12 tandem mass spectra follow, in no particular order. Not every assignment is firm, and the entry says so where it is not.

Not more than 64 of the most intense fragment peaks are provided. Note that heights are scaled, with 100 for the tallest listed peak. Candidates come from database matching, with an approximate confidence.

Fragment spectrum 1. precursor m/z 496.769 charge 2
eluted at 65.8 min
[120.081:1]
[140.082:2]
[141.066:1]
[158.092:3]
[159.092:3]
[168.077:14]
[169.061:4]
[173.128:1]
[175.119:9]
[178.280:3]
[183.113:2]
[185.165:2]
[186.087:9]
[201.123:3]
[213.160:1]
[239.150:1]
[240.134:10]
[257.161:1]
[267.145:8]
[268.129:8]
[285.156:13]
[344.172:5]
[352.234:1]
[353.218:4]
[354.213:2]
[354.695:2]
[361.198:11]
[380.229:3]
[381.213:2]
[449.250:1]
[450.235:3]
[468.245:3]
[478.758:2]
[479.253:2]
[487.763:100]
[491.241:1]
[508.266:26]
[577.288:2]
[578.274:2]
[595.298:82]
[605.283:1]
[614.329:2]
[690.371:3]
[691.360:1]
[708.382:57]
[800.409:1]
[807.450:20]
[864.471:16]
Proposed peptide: QGYKGNGLR
Confidence in the match: 35%
Also possible: something unlisted, 65%
Labelled peaks:
[120.081:1] "?"
[140.082:2] "?"
[141.066:1] "?"
[158.092:3] "a2"
[159.092:3] "?"
[168.077:14] "b2-H2O"
[169.061:4] "b2-NH3"
[173.128:1] "?"
[175.119:9] "y1"
[178.280:3] "?"
[183.113:2] "?"
[185.165:2] "?"
[186.087:9] "b2"
[201.123:3] "?"
[213.160:1] "?"
[239.150:1] "?"
[240.134:10] "?"
[257.161:1] "?"
[267.145:8] "?"
[268.129:8] "?"
[285.156:13] "internal NGL"
[344.172:5] "?"
[352.234:1] "?"
[353.218:4] "?"
[354.213:2] "?"
[354.695:2] "?"
[361.198:11] "?"
[380.229:3] "?"
[381.213:2] "?"
[449.250:1] "?"
[450.235:3] "?"
[468.245:3] "?"
[478.758:2] "?"
[479.253:2] "?"
[487.763:100] "prec-H2O 2+"
[491.241:1] "?"
[508.266:26] "?"
[577.288:2] "?"
[578.274:2] "?"
[595.298:82] "?"
[605.283:1] "?"
[614.329:2] "?"
[690.371:3] "?"
[691.360:1] "?"
[708.382:57] "?"
[800.409:1] "b8-H2O"
[807.450:20] "y7"
[864.471:16] "y8"

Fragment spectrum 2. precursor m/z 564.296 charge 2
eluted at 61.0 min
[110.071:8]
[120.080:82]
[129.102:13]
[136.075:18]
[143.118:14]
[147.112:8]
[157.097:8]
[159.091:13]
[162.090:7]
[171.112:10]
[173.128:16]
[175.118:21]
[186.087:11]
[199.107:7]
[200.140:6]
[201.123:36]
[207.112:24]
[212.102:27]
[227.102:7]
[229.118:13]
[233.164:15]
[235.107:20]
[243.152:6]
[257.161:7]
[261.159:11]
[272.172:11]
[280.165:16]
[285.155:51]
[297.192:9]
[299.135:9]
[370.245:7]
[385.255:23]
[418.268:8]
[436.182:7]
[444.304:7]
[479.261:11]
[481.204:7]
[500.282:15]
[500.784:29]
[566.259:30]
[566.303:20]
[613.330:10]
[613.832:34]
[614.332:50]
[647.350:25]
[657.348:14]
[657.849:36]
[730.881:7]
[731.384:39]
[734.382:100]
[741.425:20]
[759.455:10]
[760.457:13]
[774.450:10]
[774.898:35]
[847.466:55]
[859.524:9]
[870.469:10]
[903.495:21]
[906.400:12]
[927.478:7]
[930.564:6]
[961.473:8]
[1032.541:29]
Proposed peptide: LSYPTFFPR
Confidence in the match: 35%
Also possible: something unlisted, 65%
Labelled peaks:
[110.071:8] "?"
[120.080:82] "imm F"
[129.102:13] "?"
[136.075:18] "imm Y"
[143.118:14] "?"
[147.112:8] "?"
[157.097:8] "?"
[159.091:13] "?"
[162.090:7] "?"
[171.112:10] "?"
[173.128:16] "a2"
[175.118:21] "y1"
[186.087:11] "?"
[199.107:7] "?"
[200.140:6] "?"
[201.123:36] "b2"
[207.112:24] "?"
[212.102:27] "?"
[227.102:7] "?"
[229.118:13] "?"
[233.164:15] "?"
[235.107:20] "?"
[243.152:6] "?"
[257.161:7] "?"
[261.159:11] "?"
[272.172:11] "y2"
[280.165:16] "?"
[285.155:51] "?"
[297.192:9] "?"
[299.135:9] "?"
[370.245:7] "?"
[385.255:23] "?"
[418.268:8] "?"
[436.182:7] "?"
[444.304:7] "?"
[479.261:11] "?"
[481.204:7] "?"
[500.282:15] "?"
[500.784:29] "?"
[566.259:30] "?"
[566.303:20] "y4"
[613.330:10] "?"
[613.832:34] "?"
[614.332:50] "?"
[647.350:25] "?"
[657.348:14] "?"
[657.849:36] "?"
[730.881:7] "?"
[731.384:39] "?"
[734.382:100] "?"
[741.425:20] "?"
[759.455:10] "?"
[760.457:13] "?"
[774.450:10] "?"
[774.898:35] "?"
[847.466:55] "?"
[859.524:9] "?"
[870.469:10] "?"
[903.495:21] "?"
[906.400:12] "?"
[927.478:7] "y7"
[930.564:6] "?"
[961.473:8] "?"
[1032.541:29] "?"

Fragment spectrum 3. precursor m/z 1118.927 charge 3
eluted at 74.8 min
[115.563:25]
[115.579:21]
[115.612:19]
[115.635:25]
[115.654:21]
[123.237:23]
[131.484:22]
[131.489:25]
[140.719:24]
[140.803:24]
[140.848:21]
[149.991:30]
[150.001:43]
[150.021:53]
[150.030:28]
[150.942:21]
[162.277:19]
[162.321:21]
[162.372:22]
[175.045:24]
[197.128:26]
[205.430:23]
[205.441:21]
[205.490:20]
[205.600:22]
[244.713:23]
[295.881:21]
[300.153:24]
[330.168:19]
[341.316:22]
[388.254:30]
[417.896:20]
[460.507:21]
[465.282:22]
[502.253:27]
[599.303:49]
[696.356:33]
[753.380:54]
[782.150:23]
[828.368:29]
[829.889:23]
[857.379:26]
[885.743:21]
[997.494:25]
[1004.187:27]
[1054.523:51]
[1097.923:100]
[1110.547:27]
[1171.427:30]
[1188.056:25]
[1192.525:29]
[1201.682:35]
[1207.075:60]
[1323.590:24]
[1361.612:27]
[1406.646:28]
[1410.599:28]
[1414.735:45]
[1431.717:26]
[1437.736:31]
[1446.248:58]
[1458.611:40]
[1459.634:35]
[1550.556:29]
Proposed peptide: no peptide assigned

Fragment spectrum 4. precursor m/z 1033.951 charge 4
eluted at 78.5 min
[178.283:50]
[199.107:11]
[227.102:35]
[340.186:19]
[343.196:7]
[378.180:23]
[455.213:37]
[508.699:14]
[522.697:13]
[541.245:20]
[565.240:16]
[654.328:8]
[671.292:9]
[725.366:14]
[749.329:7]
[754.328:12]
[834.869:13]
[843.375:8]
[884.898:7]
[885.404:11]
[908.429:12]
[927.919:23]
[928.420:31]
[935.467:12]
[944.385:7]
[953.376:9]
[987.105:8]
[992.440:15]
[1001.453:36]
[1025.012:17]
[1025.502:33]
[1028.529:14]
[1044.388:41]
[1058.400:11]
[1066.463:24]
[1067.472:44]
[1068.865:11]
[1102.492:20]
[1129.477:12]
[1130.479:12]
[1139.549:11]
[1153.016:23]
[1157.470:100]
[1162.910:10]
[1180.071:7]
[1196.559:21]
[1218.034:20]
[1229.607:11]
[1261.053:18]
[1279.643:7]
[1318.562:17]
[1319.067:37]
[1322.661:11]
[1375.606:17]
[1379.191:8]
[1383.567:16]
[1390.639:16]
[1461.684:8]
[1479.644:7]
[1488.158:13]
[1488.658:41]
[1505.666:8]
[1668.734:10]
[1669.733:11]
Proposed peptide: none found

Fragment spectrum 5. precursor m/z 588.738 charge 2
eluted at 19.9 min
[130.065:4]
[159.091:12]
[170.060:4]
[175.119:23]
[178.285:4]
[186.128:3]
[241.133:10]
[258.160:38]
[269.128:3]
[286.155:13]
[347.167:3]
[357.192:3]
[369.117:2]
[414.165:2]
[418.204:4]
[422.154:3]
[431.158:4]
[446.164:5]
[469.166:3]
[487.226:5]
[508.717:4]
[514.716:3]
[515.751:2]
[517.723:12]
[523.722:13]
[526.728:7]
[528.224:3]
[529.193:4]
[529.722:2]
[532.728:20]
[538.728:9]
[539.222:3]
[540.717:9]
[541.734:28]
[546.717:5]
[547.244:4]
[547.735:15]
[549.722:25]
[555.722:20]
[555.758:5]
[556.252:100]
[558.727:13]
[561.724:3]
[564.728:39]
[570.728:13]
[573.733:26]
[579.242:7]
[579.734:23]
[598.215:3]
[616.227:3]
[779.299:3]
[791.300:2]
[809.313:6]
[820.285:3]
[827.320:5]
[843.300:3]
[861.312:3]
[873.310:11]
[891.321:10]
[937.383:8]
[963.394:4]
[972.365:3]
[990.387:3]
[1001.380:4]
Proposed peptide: unidentified

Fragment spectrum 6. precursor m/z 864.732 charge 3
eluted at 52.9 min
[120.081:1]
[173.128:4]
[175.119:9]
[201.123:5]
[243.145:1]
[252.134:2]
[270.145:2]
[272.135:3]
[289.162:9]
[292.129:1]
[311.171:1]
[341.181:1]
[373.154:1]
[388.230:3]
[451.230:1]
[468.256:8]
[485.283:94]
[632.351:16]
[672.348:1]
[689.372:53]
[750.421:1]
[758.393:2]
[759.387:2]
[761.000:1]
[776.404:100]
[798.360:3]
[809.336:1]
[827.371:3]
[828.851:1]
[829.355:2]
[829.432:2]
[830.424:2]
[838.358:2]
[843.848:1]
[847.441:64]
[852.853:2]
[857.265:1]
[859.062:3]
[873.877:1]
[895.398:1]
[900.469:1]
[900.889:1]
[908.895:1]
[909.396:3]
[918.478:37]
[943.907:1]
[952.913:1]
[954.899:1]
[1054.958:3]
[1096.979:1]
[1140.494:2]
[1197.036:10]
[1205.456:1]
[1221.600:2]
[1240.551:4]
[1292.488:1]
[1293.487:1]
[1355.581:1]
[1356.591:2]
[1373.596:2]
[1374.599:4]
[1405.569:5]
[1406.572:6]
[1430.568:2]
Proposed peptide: no peptide assigned

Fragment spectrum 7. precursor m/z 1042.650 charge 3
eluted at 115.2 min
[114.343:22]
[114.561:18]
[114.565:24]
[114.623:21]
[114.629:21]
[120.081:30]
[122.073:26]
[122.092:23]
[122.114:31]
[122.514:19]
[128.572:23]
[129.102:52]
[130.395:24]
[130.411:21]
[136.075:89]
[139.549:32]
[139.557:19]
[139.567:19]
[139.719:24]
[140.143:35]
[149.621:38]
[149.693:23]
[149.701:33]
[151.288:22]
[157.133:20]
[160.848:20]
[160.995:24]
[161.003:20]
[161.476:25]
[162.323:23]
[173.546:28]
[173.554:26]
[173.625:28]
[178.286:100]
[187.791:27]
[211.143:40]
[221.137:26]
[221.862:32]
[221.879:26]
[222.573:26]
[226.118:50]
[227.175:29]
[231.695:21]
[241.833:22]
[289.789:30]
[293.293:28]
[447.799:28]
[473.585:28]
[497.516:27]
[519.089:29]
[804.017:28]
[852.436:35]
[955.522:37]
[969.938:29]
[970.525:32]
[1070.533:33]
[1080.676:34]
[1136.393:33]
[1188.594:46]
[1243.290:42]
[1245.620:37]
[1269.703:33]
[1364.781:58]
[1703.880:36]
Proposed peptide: unassigned

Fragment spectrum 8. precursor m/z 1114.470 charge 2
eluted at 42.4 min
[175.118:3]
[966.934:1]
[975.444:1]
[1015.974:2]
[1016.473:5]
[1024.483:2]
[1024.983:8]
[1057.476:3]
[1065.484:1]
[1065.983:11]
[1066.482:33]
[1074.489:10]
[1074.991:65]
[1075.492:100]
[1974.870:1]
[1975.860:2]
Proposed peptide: none found

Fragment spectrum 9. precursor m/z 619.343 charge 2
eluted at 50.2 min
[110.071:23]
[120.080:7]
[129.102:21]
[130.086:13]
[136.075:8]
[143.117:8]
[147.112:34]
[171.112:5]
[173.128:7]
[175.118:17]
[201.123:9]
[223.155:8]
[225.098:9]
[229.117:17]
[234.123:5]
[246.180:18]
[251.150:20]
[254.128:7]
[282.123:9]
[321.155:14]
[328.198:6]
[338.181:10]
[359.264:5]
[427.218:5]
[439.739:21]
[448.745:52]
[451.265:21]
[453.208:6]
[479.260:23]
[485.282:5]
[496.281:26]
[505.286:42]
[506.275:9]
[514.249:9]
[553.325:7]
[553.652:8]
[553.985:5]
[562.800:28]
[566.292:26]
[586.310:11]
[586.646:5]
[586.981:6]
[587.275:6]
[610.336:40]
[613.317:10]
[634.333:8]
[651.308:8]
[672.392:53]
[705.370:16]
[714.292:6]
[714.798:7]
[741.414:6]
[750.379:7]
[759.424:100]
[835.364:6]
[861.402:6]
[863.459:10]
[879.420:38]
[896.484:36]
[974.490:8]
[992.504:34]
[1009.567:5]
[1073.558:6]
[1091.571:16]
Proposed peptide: DLSSFVTKNVK
Confidence in the match: 65%
Also possible: something unlisted, 35%
Labelled peaks:
[110.071:23] "?"
[120.080:7] "imm F"
[129.102:21] "y1-H2O"
[130.086:13] "y1-NH3"
[136.075:8] "?"
[143.117:8] "?"
[147.112:34] "y1"
[171.112:5] "?"
[173.128:7] "?"
[175.118:17] "?"
[201.123:9] "a2"
[223.155:8] "?"
[225.098:9] "?"
[229.117:17] "b2"
[234.123:5] "?"
[246.180:18] "y2"
[251.150:20] "?"
[254.128:7] "?"
[282.123:9] "?"
[321.155:14] "?"
[328.198:6] "?"
[338.181:10] "?"
[359.264:5] "?"
[427.218:5] "?"
[439.739:21] "?"
[448.745:52] "?"
[451.265:21] "?"
[453.208:6] "?"
[479.260:23] "?"
[485.282:5] "?"
[496.281:26] "y9-H2O 2+"
[505.286:42] "y9 2+"
[506.275:9] "?"
[514.249:9] "?"
[553.325:7] "?"
[553.652:8] "?"
[553.985:5] "?"
[562.800:28] "?"
[566.292:26] "?"
[586.310:11] "?"
[586.646:5] "?"
[586.981:6] "?"
[587.275:6] "?"
[610.336:40] "prec-H2O 2+"
[613.317:10] "?"
[634.333:8] "?"
[651.308:8] "?"
[672.392:53] "?"
[705.370:16] "?"
[714.292:6] "?"
[714.798:7] "?"
[741.414:6] "?"
[750.379:7] "?"
[759.424:100] "?"
[835.364:6] "?"
[861.402:6] "?"
[863.459:10] "?"
[879.420:38] "?"
[896.484:36] "?"
[974.490:8] "b9-H2O"
[992.504:34] "b9"
[1009.567:5] "y9"
[1073.558:6] "b10-H2O"
[1091.571:16] "b10"

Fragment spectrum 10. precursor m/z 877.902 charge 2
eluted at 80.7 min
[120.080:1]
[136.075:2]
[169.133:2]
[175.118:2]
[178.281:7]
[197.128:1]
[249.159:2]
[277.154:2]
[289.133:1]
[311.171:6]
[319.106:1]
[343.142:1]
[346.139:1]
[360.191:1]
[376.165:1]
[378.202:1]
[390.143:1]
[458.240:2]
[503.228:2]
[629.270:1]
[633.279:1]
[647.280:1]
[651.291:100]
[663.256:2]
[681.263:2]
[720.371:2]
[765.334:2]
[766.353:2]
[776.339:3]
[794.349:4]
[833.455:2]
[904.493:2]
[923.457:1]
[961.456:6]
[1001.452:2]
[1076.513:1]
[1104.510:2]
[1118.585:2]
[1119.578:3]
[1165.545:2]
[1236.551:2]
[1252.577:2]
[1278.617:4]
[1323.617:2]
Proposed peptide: C[Carbamidomethyl]TGSAINSRETM[Oxidation]FHK
Confidence in the match: 60%
Also possible: something unlisted, 40%
Labelled peaks:
[120.080:1] "imm F"
[136.075:2] "?"
[169.133:2] "?"
[175.118:2] "?"
[178.281:7] "?"
[197.128:1] "?"
[249.159:2] "?"
[277.154:2] "?"
[289.133:1] "?"
[311.171:6] "?"
[319.106:1] "b3"
[343.142:1] "?"
[346.139:1] "?"
[360.191:1] "?"
[376.165:1] "?"
[378.202:1] "?"
[390.143:1] "?"
[458.240:2] "?"
[503.228:2] "?"
[629.270:1] "?"
[633.279:1] "?"
[647.280:1] "?"
[651.291:100] "?"
[663.256:2] "?"
[681.263:2] "?"
[720.371:2] "?"
[765.334:2] "?"
[766.353:2] "?"
[776.339:3] "?"
[794.349:4] "?"
[833.455:2] "?"
[904.493:2] "?"
[923.457:1] "?"
[961.456:6] "?"
[1001.452:2] "?"
[1076.513:1] "?"
[1104.510:2] "?"
[1118.585:2] "?"
[1119.578:3] "?"
[1165.545:2] "y9"
[1236.551:2] "?"
[1252.577:2] "?"
[1278.617:4] "y10"
[1323.617:2] "?"

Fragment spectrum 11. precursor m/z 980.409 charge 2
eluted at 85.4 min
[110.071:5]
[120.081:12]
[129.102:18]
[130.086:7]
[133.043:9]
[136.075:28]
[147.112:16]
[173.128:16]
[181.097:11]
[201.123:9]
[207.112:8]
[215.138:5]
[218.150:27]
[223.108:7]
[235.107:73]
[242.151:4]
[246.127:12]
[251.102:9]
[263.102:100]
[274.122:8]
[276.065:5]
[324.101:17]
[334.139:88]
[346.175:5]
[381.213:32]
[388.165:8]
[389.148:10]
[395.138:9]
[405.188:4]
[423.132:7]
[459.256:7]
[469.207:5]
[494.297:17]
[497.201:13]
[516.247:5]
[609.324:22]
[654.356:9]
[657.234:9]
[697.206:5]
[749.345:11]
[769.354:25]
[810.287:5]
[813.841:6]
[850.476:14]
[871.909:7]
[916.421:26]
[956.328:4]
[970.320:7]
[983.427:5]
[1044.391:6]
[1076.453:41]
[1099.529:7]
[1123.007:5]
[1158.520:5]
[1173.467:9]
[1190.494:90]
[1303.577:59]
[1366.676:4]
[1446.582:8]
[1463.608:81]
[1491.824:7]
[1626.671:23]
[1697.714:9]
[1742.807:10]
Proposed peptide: none found

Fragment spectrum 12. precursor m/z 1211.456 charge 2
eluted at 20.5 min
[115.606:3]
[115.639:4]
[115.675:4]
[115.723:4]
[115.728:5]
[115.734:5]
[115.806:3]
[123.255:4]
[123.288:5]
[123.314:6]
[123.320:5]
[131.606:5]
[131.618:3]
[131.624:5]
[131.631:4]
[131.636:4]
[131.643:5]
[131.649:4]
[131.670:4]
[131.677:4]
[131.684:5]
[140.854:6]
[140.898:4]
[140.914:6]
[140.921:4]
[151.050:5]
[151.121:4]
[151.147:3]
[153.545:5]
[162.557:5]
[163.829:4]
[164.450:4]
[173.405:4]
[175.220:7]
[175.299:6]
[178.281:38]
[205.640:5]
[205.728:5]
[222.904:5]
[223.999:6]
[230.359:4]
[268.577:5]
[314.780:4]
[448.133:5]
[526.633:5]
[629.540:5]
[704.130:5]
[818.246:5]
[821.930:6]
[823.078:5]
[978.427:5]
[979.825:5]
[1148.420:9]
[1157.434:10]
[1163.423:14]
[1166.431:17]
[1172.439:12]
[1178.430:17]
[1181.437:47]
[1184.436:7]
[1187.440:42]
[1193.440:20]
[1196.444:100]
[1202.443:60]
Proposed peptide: no confident match

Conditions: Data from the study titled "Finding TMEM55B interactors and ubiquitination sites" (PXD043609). Sample origin: Homo sapiens. The study asks how the lysosomal protein TMEM55B coordinates cellular responses to oxidative stress. GFP-tagged TMEM55B (wild type or the PPXY-motif mutant P66A) was immunoprecipitated from U2OS cells treated with or without sodium arsenite, and the interactors and ubiquitination sites of TMEM55B were identified by mass spectrometry. Conditions of this sample: strain: U2OS; material: cells; genotype: overexpression of TMEM55B-GFP; extract: GFP immunoprecipitation, gel bands. The digestion used trypsin. Mass spectrometer Orbitrap Fusion Lumos, fragmentation HCD.